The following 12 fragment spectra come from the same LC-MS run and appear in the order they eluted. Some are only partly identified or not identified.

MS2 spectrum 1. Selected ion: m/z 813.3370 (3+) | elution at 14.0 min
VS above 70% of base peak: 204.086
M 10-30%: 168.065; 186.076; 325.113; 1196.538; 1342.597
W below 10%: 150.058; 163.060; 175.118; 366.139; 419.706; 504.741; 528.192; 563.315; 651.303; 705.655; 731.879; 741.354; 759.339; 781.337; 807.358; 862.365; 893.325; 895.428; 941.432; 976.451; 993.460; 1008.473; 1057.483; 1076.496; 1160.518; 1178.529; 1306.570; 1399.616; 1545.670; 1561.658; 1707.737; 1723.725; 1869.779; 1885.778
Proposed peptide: N[+1444.5339]NSDISSTR - fairly high
Modified residues: an N-glycan of composition HexNAc4Hex3Fuc1 on N1
Bonds covered: 2 of 8
Observed mass: 2436.989 Da
Peaks accounted for: 168.07 (HexNAc-2H2O), 175.12 (y1), 186.08 (HexNAc-H2O), 204.09 (HexNAc), 366.14 (HexHexNAc), 528.19 (Hex2HexNAc), 563.32 (y5), 781.34 (Y3^2), 862.37 (Y4^2), 993.46 (Y0), 1196.54 (Y1), 1342.60 (Y1+Fuc), 1399.62 (Y2), 1545.67 (Y2+Fuc), 1561.66 (Y3), 1723.73 (Y4), 1885.78 (Y5)

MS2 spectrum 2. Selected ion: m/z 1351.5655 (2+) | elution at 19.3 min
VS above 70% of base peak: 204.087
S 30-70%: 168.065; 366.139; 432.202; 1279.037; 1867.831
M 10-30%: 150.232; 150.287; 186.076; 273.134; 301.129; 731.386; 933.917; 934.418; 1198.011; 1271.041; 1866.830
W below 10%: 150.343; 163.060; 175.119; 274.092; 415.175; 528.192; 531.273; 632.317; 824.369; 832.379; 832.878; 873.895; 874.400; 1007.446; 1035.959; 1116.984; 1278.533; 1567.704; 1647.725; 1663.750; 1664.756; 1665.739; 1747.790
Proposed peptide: HYTN[+1038.3751]SSQDVTVPC[+57.0215]R - fairly high
Modified residues: an N-glycan of composition HexNAc2Hex3Fuc1 on N4 and carbamidomethylation on C13
Bonds covered: 6 of 13
Observed mass: 2701.116 Da
Peaks accounted for: 168.07 (HexNAc-2H2O), 175.12 (y1), 186.08 (HexNAc-H2O), 204.09 (HexNAc), 273.13 (a2), 301.13 (b2), 366.14 (HexHexNAc), 415.18 (y3-17), 432.20 (y3), 528.19 (Hex2HexNAc), 531.27 (y4), 632.32 (y5), 731.39 (y6), 832.38 (Y0^2), 832.88 (Y0^2 M+1), 933.92 (Y1^2), 934.42 (Y1^2 M+1), 1278.53 (Y5^2), 1663.75 (Y0), 1664.76 (Y0 M+1), 1866.83 (Y1)

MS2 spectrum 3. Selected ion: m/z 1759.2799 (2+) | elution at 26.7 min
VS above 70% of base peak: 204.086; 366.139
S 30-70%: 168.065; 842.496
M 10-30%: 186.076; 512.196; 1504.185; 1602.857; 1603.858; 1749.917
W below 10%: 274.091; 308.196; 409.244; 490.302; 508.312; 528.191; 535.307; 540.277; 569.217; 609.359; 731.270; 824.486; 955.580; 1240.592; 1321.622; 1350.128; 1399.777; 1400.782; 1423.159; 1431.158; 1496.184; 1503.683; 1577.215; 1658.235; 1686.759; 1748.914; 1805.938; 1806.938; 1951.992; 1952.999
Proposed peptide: ASNATLPPITVTSK, glycosylated (about 2118 Da of glycan, composition uncertain) - fairly high
Observed mass: 3516.545 Da
Peaks accounted for: 168.07 (HexNAc-2H2O), 186.08 (HexNAc-H2O), 204.09 (HexNAc), 308.20 (int LPP), 366.14 (HexHexNAc), 409.24 (int TLPP), 508.31 (int PPITV), 512.20 (HexHexNAcFuc), 528.19 (Hex2HexNAc), 535.31 (y5), 540.28 (b6-18), 609.36 (int PPITVT), 824.49 (y8-18), 842.50 (y8), 955.58 (y9), 1399.78 (Y0), 1400.78 (Y0 M+1), 1602.86 (Y1), 1603.86 (Y1 M+1), 1748.91 (Y1+Fuc), 1749.92 (Y1+Fuc M+1), 1805.94 (Y2), 1806.94 (Y2 M+1), 1951.99 (Y2+Fuc), 1953.00 (Y2+Fuc M+1)

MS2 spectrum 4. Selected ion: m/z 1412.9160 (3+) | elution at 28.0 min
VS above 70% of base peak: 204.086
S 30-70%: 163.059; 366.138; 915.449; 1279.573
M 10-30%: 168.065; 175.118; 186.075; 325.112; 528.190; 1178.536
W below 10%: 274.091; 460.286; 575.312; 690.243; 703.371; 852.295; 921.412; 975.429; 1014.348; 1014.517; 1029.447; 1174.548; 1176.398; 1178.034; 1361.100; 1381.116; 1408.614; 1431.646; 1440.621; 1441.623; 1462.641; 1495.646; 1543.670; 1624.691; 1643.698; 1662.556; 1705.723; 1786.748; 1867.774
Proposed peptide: GLTFQQNASSM[+15.9949]C[+57.0215]VPDQDTAIR plus an N-glycan near 1882 Da; its composition is open - fairly high
Observed mass: 4235.726 Da
Peaks accounted for: 168.07 (HexNAc-2H2O), 175.12 (y1), 186.08 (HexNAc-H2O), 204.09 (HexNAc), 274.09 (NeuAc-H2O), 366.14 (HexHexNAc), 460.29 (y4), 528.19 (Hex2HexNAc), 575.31 (y5), 703.37 (y6), 915.45 (y8), 1014.52 (y9), 1174.55 (y10), 1178.03 (Y0^2), 1178.54 (Y0^2 M+1), 1279.57 (Y1^2), 1381.12 (Y2^2), 1408.61 (y12), 1431.65 (y13-64), 1440.62 (b13), 1441.62 (b13 M+1), 1495.65 (y13)

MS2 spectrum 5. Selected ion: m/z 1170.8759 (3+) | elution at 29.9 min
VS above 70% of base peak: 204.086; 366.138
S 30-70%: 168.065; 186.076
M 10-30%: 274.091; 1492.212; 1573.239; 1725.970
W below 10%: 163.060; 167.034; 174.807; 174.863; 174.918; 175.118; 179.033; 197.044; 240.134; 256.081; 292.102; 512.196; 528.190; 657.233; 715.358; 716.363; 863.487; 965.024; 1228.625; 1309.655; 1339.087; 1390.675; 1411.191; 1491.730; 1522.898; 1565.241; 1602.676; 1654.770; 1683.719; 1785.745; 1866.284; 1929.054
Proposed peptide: unidentified
Observed mass: 3509.606 Da

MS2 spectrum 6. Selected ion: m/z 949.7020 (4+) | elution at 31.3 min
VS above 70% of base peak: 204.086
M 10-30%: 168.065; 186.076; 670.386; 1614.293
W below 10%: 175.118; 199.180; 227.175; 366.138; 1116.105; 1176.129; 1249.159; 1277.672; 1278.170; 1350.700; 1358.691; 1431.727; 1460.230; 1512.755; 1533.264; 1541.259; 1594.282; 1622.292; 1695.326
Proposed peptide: no peptide assigned
Observed mass: 3794.779 Da

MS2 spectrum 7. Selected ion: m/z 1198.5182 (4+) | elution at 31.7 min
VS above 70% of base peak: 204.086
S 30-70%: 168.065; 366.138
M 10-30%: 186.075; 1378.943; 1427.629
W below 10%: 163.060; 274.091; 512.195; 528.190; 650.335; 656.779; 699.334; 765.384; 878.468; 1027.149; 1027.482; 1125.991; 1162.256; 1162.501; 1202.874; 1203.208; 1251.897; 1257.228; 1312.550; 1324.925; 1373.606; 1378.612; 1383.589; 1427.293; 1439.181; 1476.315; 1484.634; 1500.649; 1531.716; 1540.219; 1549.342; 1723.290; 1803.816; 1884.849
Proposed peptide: AEIHGGSLINLTWTAPGDDYDHGTAHK carrying about 1915 Da of N-glycan of unsettled composition - fairly high
Observed mass: 4790.044 Da
Peaks accounted for: 168.07 (HexNAc-2H2O), 186.08 (HexNAc-H2O), 204.09 (HexNAc), 366.14 (HexHexNAc), 512.20 (HexHexNAcFuc), 528.19 (Hex2HexNAc), 650.34 (y6), 656.78 (y12^2), 765.38 (b8), 878.47 (b9), 1027.15 (Y1^3), 1027.48 (Y1^3 M+1), 1202.87 (Y4^3), 1203.21 (Y4^3 M+1), 1312.55 (y12), 1383.59 (y13), 1484.63 (y14), 1540.22 (Y1^2), 1803.82 (Y4^2), 1884.85 (y17)

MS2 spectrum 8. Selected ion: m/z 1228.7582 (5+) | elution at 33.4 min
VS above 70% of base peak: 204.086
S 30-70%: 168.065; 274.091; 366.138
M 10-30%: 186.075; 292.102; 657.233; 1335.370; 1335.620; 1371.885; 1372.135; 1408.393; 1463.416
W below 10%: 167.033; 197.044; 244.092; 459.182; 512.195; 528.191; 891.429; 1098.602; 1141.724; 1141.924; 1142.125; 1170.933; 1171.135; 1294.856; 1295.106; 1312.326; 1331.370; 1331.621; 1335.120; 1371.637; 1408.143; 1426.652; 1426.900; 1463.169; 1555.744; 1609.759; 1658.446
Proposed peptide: unassigned
Observed mass: 6138.755 Da

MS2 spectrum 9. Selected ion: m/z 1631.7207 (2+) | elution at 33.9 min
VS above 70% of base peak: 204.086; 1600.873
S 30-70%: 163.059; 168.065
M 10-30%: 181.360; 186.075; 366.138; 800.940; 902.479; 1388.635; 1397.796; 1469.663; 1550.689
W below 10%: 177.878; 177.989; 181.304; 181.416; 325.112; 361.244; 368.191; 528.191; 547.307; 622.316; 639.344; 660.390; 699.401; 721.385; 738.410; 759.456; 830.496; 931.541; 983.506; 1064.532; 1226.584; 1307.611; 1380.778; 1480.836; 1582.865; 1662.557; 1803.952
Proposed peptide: VPGN[+1864.6342]VTAVLGETLK - fairly high
Modified residues: an N-glycan of composition HexNAc2Hex9 on N4
Bonds covered: 7 of 13
Observed mass: 3261.427 Da
Peaks accounted for: 168.07 (HexNAc-2H2O), 186.08 (HexNAc-H2O), 204.09 (HexNAc), 361.24 (y3), 366.14 (HexHexNAc), 368.19 (b4), 528.19 (Hex2HexNAc), 547.31 (y5), 622.32 (b7-17), 639.34 (b7), 660.39 (y6), 699.40 (Y0^2), 721.39 (b8-17), 738.41 (b8), 759.46 (y7), 800.94 (Y1^2), 830.50 (y8), 902.48 (Y2^2), 931.54 (y9), 983.51 (Y3^2), 1064.53 (Y4^2), 1397.80 (Y0), 1600.87 (Y1), 1803.95 (Y2)

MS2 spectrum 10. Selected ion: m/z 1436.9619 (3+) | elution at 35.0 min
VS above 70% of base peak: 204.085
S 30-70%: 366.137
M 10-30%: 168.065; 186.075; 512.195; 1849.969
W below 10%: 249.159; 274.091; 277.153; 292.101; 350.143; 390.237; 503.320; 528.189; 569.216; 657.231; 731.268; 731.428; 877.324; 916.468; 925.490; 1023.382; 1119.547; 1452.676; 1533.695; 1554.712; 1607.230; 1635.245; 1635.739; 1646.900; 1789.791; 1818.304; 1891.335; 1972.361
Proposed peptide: YIIILDPAISGNETK carrying about 2661 Da of N-glycan of unsettled composition, taking the precursor as the M+1 isotope peak - fairly high
Observed mass: 4307.864 Da
Peaks accounted for: 168.07 (HexNAc-2H2O), 186.08 (HexNAc-H2O), 204.09 (HexNAc), 249.16 (a2), 277.15 (b2), 366.14 (HexHexNAc), 390.24 (b3), 503.32 (b4), 512.20 (HexHexNAcFuc), 528.19 (Hex2HexNAc), 731.43 (b6), 916.47 (y9), 925.49 (Y1^2), 1646.90 (Y0), 1849.97 (Y1)

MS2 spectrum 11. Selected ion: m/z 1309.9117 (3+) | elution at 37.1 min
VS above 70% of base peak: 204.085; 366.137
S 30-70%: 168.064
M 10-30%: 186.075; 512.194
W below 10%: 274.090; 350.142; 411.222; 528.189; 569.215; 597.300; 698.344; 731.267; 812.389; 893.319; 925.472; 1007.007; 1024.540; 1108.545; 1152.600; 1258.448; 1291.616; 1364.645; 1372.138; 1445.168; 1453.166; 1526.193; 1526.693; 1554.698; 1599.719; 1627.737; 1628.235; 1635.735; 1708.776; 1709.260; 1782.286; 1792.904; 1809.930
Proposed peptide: LNDTTLQVLNTWYTK plus an N-glycan near 2118 Da; its composition is open - fairly high
Observed mass: 3926.713 Da
Peaks accounted for: 168.06 (HexNAc-2H2O), 186.08 (HexNAc-H2O), 204.09 (HexNAc), 366.14 (HexHexNAc), 411.22 (y3), 512.19 (HexHexNAcFuc), 528.19 (Hex2HexNAc), 597.30 (y4), 698.34 (y5), 812.39 (y6), 925.47 (y7), 1007.01 (Y1^2), 1024.54 (y8), 1108.55 (Y2^2), 1152.60 (y9), 1809.93 (Y0)

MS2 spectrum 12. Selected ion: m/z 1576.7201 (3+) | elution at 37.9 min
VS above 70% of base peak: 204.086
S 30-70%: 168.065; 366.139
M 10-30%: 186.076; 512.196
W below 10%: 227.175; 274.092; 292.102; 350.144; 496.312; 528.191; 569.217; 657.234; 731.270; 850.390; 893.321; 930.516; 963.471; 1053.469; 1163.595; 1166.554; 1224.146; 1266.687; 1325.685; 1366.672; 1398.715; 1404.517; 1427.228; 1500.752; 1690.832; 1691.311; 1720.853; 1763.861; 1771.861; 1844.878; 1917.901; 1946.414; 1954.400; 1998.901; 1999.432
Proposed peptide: LLISSLSESPASVSILSQADNTSK carrying about 2280 Da of N-glycan of unsettled composition, taking the precursor as the M+1 isotope peak - fairly high
Observed mass: 4727.138 Da
Peaks accounted for: 168.07 (HexNAc-2H2O), 186.08 (HexNAc-H2O), 204.09 (HexNAc), 227.18 (b2), 366.14 (HexHexNAc), 496.31 (b5-18), 512.20 (HexHexNAcFuc), 528.19 (Hex2HexNAc), 850.39 (y8), 930.52 (b9), 963.47 (y9), 1163.60 (y11), 1224.15 (Y0^2), 1266.69 (b13-18), 1325.69 (Y1^2), 1398.72 (Y1+Fuc^2), 1427.23 (Y2^2), 1500.75 (y15-17)

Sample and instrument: The digest was prepared with trypsin. Ions fragmented via HCD.